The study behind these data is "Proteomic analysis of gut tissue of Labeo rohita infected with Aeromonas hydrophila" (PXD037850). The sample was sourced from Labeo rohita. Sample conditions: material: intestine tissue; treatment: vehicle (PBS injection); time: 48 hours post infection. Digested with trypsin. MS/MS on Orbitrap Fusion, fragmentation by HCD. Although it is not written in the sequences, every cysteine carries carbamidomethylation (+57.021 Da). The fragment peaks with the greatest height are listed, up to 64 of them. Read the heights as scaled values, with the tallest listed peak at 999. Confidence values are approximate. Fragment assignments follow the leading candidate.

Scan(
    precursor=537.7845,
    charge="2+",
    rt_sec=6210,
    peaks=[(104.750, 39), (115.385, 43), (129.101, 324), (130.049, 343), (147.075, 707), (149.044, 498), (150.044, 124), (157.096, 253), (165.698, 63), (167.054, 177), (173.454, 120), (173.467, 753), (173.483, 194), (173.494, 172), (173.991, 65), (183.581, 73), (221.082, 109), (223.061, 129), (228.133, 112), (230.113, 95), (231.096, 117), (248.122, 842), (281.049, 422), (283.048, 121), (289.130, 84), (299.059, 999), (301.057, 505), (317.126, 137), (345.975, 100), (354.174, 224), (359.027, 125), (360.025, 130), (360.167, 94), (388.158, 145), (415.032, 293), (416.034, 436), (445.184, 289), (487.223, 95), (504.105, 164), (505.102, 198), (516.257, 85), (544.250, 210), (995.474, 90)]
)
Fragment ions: y1 +Q at 147.08, y2 +T at 248.12, b1 +(carb)-L at 157.10, b2 +A at 228.13, b3 +C at 388.16, b4 +G at 445.18, b5 +V at 544.25, y1-NH3 at 130.05, y2-H2O at 230.11, y2-NH3 at 231.10, a1 at 129.10, a3 at 360.17, a5 at 516.26, internal CGV at 317.13
Best candidate: (carb)-LACGVIGITQ, probability 0.90
Formula: C45H79N13O15S | Calculated monoisotopic mass: 1073.5539 Da | Mass error: +0.5 ppm | From protein: Superoxide dismutase [Cu-Zn] (ROHU_012139, A0A498LF02) | Protein's organism: Labeo rohita | Order taken from the database: I6-I8